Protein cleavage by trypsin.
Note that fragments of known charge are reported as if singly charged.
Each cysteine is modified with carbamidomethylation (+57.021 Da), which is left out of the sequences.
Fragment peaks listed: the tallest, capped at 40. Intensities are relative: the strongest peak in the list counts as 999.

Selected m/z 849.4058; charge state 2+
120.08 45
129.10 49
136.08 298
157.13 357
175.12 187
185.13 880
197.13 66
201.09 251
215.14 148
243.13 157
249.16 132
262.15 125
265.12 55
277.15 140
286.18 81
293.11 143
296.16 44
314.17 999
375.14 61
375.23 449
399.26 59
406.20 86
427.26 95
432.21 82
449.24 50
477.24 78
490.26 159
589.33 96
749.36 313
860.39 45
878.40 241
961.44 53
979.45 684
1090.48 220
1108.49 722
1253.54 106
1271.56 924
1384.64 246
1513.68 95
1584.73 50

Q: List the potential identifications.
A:
- IAELYETECVDLSR, probability 99%

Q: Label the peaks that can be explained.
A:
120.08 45 n/a
129.10 49 n/a
136.08 298 imm. Y
157.13 357 a2
175.12 187 y1
185.13 880 b2
197.13 66 n/a
201.09 251 internal AE
215.14 148 internal EL-28
243.13 157 internal EL
249.16 132 internal LY-28
262.15 125 y2
265.12 55 internal YE-28
277.15 140 internal LY
286.18 81 a3
293.11 143 internal YE
296.16 44 b3-18
314.17 999 b3
375.14 61 n/a
375.23 449 y3
399.26 59 a4
406.20 86 internal ELY
427.26 95 b4
432.21 82 n/a
449.24 50 n/a
477.24 78 internal AELY
490.26 159 y4
589.33 96 y5
749.36 313 y6
860.39 45 y7-18
878.40 241 y7
961.44 53 y8-18
979.45 684 y8
1090.48 220 y9-18
1108.49 722 y9
1253.54 106 y10-18
1271.56 924 y10
1384.64 246 y11
1513.68 95 y12
1584.73 50 y13

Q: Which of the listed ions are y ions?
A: y1, y2, y3, y4, y5, y6, y7, y8, y9, y10, y11, y12 and y13.

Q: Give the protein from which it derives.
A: Alpha-soluble NSF attachment protein (LOC118277927, A0A2H1VB03, Spodoptera frugiperda), residues 125 to 138; it is shared, with other genes numbering 1.

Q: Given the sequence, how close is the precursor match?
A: The computed m/z is 849.4062; the error is therefore -0.4 ppm.

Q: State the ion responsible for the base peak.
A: At m/z 314.17: b3, corresponding to the first 3 residues (IAE), charge 1+.